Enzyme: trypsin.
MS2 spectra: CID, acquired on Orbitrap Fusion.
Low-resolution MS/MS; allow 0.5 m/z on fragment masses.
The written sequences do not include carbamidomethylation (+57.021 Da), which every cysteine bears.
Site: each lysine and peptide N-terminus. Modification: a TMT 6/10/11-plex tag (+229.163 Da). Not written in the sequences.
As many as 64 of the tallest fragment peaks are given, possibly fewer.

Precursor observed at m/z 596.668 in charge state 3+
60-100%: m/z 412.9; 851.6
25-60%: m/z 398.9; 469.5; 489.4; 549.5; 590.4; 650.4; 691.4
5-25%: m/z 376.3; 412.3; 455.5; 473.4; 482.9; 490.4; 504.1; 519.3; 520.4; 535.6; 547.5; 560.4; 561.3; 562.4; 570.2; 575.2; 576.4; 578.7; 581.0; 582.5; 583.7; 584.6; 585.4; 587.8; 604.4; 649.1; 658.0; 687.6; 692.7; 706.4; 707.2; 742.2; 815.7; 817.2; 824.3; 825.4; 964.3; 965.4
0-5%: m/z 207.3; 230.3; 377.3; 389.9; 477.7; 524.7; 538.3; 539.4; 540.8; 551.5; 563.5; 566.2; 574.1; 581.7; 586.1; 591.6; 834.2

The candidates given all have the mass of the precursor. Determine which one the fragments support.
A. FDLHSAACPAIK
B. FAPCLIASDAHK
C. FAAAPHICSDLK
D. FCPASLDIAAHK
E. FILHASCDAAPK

C fits best.

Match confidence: very high
Peak labels:
m/z 412.9: b6 2+
m/z 851.6: y5
m/z 590.4: b4
m/z 650.4: b10 2+
m/z 691.4: y4
m/z 549.5: b8 2+
m/z 469.5: b7 2+
m/z 489.4: y2
m/z 687.6: b5
m/z 824.3: b6
m/z 376.3: y1
m/z 519.3: b3
m/z 604.4: y3
m/z 706.4: y11 2+
m/z 562.4: a4
m/z 482.9: y6 2+
m/z 520.4: b3 isotope
m/z 490.4: y2 isotope
m/z 825.4: b6 isotope
m/z 551.5: y7 2+